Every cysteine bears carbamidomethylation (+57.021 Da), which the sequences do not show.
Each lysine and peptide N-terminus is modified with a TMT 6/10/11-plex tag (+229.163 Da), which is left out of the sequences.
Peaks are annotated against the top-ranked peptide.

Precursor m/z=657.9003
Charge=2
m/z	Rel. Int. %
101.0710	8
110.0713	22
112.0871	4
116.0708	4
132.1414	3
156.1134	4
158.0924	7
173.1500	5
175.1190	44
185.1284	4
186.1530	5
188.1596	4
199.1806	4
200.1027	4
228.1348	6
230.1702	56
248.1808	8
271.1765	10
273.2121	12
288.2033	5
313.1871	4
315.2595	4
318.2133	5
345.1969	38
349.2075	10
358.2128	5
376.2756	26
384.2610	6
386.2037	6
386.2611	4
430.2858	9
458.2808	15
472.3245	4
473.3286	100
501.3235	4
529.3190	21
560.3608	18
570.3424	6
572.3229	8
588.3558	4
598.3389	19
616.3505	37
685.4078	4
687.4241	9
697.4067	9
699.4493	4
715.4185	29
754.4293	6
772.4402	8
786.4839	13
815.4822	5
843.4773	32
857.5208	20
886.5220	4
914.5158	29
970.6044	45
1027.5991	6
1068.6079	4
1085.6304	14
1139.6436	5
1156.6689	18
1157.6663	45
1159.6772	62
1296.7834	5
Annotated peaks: imm(Q) (101.0710); imm(R-NH3) (112.0871); y1-NH3 (158.0924); y1 (175.1190); LA internal (185.1284); QA internal (200.1027); VQ internal (228.1348); tag ion (230.1702); y2-NH3 (271.1765); y2 (288.2033); QAL internal (313.1871); b1 (345.1969); y3-NH3 (384.2610); ASVQ internal (386.2037); a2 (430.2858); b2 (458.2808); y4 (472.3245); a3 (501.3235); b3 (529.3190); a4 (588.3558); b4-H2O (598.3389); b4 (616.3505); a5 (687.4241); b5-H2O (697.4067); y6 (699.4493); b5 (715.4185); y7 (786.4839); a6 (815.4822); b6 (843.4773); y8 (857.5208); a7 (886.5220); b7 (914.5158); y9 (970.6044); b8 (1027.5991)
Sequences that fit:
1) DLASVQALLR	99%
Modifications: only the fixed ones; Elemental formula: C55[13C]4H104N15[15N]O17; Bond coverage: 9 of 9; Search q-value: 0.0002; Protein: Spectrin alpha chain, non-erythrocytic 1 (SPTAN1, Q13813); Position in protein: 286-295; Taxon: Homo sapiens; Stretches of unproven order: none

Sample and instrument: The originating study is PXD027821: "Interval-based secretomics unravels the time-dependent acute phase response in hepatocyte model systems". This sample is of Homo sapiens origin. Sample conditions: material: secretome (cell culture supernatant). Proteins were cut into peptides with trypsin. Acquisition instrument: Q Exactive.